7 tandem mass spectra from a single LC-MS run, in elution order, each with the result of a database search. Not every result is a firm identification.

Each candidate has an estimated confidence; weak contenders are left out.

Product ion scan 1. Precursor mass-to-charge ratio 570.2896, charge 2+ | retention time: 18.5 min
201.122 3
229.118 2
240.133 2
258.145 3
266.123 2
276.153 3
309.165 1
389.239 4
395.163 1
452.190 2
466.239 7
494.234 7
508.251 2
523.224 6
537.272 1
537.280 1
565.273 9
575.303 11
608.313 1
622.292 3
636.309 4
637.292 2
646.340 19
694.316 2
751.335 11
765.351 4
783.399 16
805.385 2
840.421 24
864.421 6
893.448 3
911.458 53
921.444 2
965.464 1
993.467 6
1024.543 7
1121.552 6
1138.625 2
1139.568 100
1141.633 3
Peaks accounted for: {"276.15": "y2 +EK", "389.24": "y3 +I", "575.30": "y5 +GE", "646.34": "y6 +A", "783.40": "y7 +H", "840.42": "y8 +G", "911.46": "y9 +A", "1024.54": "y10 +I", "229.12": "b2 +DI", "494.23": "b5 +AGH", "565.27": "b6 +A", "622.29": "b7 +G", "751.34": "b8 +E", "864.42": "b9 +I", "993.47": "b10 +E", "258.15": "y2-H2O", "893.45": "y9-H2O", "201.12": "a2", "466.24": "a5", "537.28": "a6", "965.46": "a10", "1139.57": "prec", "266.12": "internal AGH"}
Sequence: DIAGHAGEIEK
P(correct): 99%
Protein match: Valine--tRNA ligase (valS, Q9A8N3)
Order not fixed by the main ion series: none

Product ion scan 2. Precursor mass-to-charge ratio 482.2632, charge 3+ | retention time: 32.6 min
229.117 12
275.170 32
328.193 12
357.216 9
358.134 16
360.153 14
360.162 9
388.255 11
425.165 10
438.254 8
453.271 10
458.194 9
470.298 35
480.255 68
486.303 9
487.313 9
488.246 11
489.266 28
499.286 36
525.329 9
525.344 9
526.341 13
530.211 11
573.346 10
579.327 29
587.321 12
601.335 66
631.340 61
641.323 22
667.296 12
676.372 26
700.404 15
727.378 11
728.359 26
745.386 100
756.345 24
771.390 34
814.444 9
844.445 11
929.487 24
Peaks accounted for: {"275.17": "y3 +AGK", "388.26": "y4 +L", "631.34": "y6 +DQ", "745.39": "y7 +N", "844.45": "y8 +V", "488.25": "y9^2 +M", "470.30": "b4", "601.34": "b5 +M", "700.40": "b6 +V", "814.44": "b7 +N", "929.49": "b8 +D", "499.29": "y5-NH3", "727.38": "y7-H2O", "728.36": "y7-NH3", "453.27": "b4-NH3", "641.32": "b12-NH3^2", "229.12": "internal ID", "358.13": "internal NDQ"}
Sequence: LKIDMVNDQLAGK
P(correct): 99%
Protein match: Outer membrane protein assembly factor BamD (bamD, Q9A6U9)
Order not fixed by the main ion series: L1-D4, A11-K13
Another precursor seems to contribute: LKDEGLDPVAFSR (3+, m/z 482.92): y4 480.26, y5 579.33, y6 676.37, b7 771.39

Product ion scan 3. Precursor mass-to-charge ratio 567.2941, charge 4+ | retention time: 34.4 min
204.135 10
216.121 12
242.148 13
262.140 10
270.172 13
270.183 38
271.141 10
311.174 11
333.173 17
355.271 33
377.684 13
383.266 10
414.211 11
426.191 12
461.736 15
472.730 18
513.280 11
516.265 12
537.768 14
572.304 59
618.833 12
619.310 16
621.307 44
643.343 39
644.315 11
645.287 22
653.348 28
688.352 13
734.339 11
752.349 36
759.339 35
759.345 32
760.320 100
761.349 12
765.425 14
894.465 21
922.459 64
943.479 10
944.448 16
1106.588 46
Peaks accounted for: {"262.14": "y2 +DK", "333.17": "y3 +A", "572.30": "y6 +PAA", "643.34": "y7 +A", "922.46": "y10 +AAH", "461.74": "y10^2", "1106.59": "y12 +LA", "653.35": "y15^2 +AGA", "894.47": "y20-NH3^2", "516.27": "b5-NH3", "644.32": "b6-H2O", "645.29": "b6-NH3", "759.34": "b7-H2O", "760.32": "b7-NH3", "943.48": "b9-H2O", "944.45": "b9-NH3", "472.73": "b9-NH3^2", "242.15": "internal GAL", "271.14": "internal AAGA"}
Sequence: QPVHAEDLAAGALAAAHAPAAADK
P(correct): 90%
Protein match: NADH-ubiquinone oxidoreductase (CCNA_03538, A0A0H3CF78)
Order not fixed by the main ion series: Q1-A9, A10-A12, L13-A14, A15-H17, P19-A21, D23-K24

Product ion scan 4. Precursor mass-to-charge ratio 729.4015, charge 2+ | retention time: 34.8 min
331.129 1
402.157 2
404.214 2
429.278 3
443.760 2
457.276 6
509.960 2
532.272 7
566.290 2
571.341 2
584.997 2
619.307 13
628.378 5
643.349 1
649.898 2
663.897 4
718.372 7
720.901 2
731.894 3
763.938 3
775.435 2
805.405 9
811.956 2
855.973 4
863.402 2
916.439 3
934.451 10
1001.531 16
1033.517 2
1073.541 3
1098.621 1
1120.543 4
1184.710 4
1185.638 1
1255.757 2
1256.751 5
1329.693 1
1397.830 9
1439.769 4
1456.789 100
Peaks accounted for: {"775.44": "y7", "1001.53": "y9 +PE", "1329.69": "y13", "457.28": "b5", "720.90": "prec-NH3^2"}
Sequence: KGASLPEIASSLER
P(correct): 60%
Other possibilities: something else [40%]
Another precursor seems to contribute: KVITVRPTAFAAAAEGGSASVESVSGADAAK (4+, m/z 730.39): y4 404.21, y6 532.27, y7 619.31, y8 718.37, y9 805.41, y10 934.45, y11 1033.52, y12 1120.54, b11 1184.71, b12 1255.76, b14 1397.83

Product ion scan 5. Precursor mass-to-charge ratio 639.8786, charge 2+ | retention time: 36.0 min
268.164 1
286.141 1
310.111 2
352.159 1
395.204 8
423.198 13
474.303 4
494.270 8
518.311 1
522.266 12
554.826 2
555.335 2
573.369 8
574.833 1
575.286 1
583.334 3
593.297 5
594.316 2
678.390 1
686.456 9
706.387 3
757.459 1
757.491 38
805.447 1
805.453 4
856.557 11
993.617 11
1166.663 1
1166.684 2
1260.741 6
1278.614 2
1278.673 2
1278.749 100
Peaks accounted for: {"474.30": "y4", "573.37": "y5 +V", "686.46": "y6 +L", "757.49": "y7 +A", "856.56": "y8 +V", "993.62": "y9 +H", "554.83": "y10^2 +D", "583.33": "y11^2 +G", "286.14": "b3 +LGD", "423.20": "b4 +H", "522.27": "b5 +V", "593.30": "b6 +A", "706.39": "b7 +L", "805.45": "b8 +V", "575.29": "b6-H2O", "395.20": "a4", "494.27": "a5", "678.39": "a7", "1278.75": "prec", "352.16": "internal DHV"}
Sequence: LGDHVALVSVLR
P(correct): 99%
Protein match: AlphaE superfamily protein (CCNA_01673, A0A0H3C9Z8)
Order not fixed by the main ion series: S9-R12

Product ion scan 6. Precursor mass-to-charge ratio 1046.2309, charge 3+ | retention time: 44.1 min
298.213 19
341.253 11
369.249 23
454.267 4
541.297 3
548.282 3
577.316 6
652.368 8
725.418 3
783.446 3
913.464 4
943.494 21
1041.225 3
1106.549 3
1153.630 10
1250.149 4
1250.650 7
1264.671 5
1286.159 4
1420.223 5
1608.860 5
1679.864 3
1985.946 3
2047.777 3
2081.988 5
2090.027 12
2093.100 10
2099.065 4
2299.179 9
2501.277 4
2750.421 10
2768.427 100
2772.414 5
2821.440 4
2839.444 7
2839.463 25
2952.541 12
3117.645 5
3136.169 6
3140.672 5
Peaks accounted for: {"548.28": "y4", "943.49": "y8", "1153.63": "y10 +PI", "577.32": "y10^2", "913.46": "y18^2", "1985.95": "y19 +C[+57.0215]", "2099.07": "y20 +I", "2299.18": "y22 +SI", "1250.15": "y24^2 +SI", "2768.43": "y27 +PTA", "2839.46": "y28 +A", "1420.22": "y28^2", "2952.54": "y29 +I", "298.21": "b3 +LAI", "369.25": "b4 +A", "725.42": "b8", "1264.67": "y11-H2O", "2750.42": "y27-H2O", "2821.44": "y28-H2O", "341.25": "a4", "1250.65": "y24^2 13C"}
Sequence: LAIAPTASISIIC[+57.0215]GGTSAGIEPIPANIYTHK
P(correct): 90%
Protein match: Ribonucleoside-diphosphate reductase (CCNA_03607, A0A0H3CC10)
Order not fixed by the main ion series: L1-A2, P5-A7, S10-I11, G14-E21, P22-I23, P24-I27, Y28-K31

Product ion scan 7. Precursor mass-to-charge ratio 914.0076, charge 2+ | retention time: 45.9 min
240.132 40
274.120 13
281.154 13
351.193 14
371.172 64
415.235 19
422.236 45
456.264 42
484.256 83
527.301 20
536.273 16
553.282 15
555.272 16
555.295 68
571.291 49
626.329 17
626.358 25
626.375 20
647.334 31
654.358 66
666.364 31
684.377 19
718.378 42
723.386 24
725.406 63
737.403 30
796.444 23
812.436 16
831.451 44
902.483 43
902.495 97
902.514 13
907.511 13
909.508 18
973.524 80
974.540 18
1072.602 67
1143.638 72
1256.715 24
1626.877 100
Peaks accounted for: {"647.33": "y5", "718.38": "y6 +A", "831.45": "y7 +L", "902.50": "y8 +A", "973.52": "y9 +A", "1072.60": "y10 +V", "1143.64": "y11 +A", "1256.72": "y12 +L", "1626.88": "y16", "571.29": "b6", "684.38": "b7 +L", "422.24": "b5-H2O", "553.28": "b6-H2O", "666.36": "b7-H2O", "737.40": "b8-H2O", "907.51": "b10-H2O", "274.12": "internal AAM", "371.17": "internal PAAM", "415.24": "internal MLAV", "484.26": "internal PAAML", "555.30": "internal PAAMLA"}
Sequence: SIPAAMLAVAALATLEER
P(correct): 99%
Protein match: NADH-ubiquinone oxidoreductase (CCNA_02993, A0A0H3CBZ3)
Order not fixed by the main ion series: S1-I2, P3-M6, T14-R18

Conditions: Sample source (organism): Caulobacter vibrioides NA1000. Conditions of this sample: strain: NA1000; material: whole cells. The digestion used trypsin. The spectra were recorded on timsTOF Pro.